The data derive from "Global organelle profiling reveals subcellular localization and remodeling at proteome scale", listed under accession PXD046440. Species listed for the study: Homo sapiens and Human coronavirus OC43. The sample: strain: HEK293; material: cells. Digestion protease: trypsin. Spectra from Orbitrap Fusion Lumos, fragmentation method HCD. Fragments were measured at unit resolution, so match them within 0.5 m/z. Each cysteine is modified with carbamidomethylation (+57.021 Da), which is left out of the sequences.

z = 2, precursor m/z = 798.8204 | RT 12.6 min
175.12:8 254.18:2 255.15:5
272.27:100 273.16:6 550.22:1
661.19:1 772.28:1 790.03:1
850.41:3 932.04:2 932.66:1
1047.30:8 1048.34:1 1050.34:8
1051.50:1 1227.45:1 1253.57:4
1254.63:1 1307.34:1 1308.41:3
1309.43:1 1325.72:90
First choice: CDAEAGRGDDYDPR
P(correct): 0.90
Next best: none
Modifications: only the fixed ones
Elemental formula: C62H93N21O27S
Precursor mass error: -0.5 ppm
Backbone bonds with an ion: 4 of 13
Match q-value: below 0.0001
Protein: E3 ubiquitin-protein ligase MYCBP2 (MYCBP2, O75592)
Protein's organism: Homo sapiens
Precursor neutral mass: 1595.626 Da
Order not fixed by the main ion series: C1-A5, G6-D10, Y11-D12
Ion assignments: [(175.12, "y1"), (254.18, "y2-H2O"), (255.15, "y2-NH3"), (272.27, "y2"), (550.22, "y4"), (1047.30, "b10"), (1048.34, "b10+i"), (1050.34, "y9"), (1051.50, "y9+i"), (1308.41, "b12-NH3"), (1309.43, "b12-NH3+i"), (1325.72, "b12")]